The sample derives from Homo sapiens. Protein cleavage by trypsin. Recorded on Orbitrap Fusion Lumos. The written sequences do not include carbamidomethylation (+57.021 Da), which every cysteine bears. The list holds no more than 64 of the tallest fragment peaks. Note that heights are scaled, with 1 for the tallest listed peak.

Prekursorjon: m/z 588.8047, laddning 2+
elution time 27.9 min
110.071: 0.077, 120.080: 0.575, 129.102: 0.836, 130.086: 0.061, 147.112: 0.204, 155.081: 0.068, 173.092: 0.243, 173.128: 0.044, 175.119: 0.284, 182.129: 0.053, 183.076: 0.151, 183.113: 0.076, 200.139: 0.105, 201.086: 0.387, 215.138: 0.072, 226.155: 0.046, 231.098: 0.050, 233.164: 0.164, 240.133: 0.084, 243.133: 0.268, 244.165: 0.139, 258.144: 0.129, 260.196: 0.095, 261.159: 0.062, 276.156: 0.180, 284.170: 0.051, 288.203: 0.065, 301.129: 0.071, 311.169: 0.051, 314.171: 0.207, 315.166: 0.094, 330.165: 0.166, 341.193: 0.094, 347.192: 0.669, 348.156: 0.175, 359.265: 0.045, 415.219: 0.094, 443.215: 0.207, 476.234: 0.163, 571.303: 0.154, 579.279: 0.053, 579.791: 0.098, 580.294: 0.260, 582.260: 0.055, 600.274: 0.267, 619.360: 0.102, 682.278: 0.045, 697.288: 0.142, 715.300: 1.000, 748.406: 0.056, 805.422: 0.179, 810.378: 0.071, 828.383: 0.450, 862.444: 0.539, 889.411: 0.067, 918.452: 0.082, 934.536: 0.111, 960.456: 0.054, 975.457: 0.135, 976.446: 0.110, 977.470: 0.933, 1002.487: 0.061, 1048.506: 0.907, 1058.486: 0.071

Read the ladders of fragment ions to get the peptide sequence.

The precursor m/z of 588.8047 at charge 2+ translates to a neutral mass of 1175.595 Da.

Reading the y ions from the C-terminus, with water plus a proton (19.018) as the start:
y1 175.119: +156.101 = R
y2 288.203: +113.084 = L/I
y ion 619.360: +331.157 = a gap of unknown composition
y ion 748.406: +129.046 = E
y ion 805.422: +57.016 = G
y ion 862.444: +57.022 = G
y ion 977.470: +115.026 = D
y ion 1048.506: +71.036 = A
The whole peptide (MH+) lies 128.10 above the last y ion, matching K

b fragments, read from the N-terminus, starting with one proton (1.007):
b2 200.139: +199.132 = a gap (could be A + K, in either order)
b3 315.166: +115.027 = D
b ion 889.411: +574.245 = a gap of unknown composition
b ion 1002.487: +113.076 = L/I
From the final b ion to the full peptide (MH+, water subtracted): 156.10 = R

These singly charged ions give only part of the sequence: KADGGE{331.157}LR. Mass does not tell L from I, so L stands for either.

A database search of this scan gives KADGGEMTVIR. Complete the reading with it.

331.157: MTV, 331.157 by calculation
Peptide mass: 1175.597 Da (calculated).

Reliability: high
Peak labels: 977.470 y9, 1048.506 y10, 862.444 y8, 175.119 y1, 580.294 parent-NH3 2+, 805.422 y7, 200.139 b2, 619.360 y5, 579.791 parent-H2O 2+, 315.166 b3, 183.113 b2-NH3, 889.411 b9, 288.203 y2, 1002.487 b10, 748.406 y6, 960.456 y9-NH3, 182.129 b2-H2O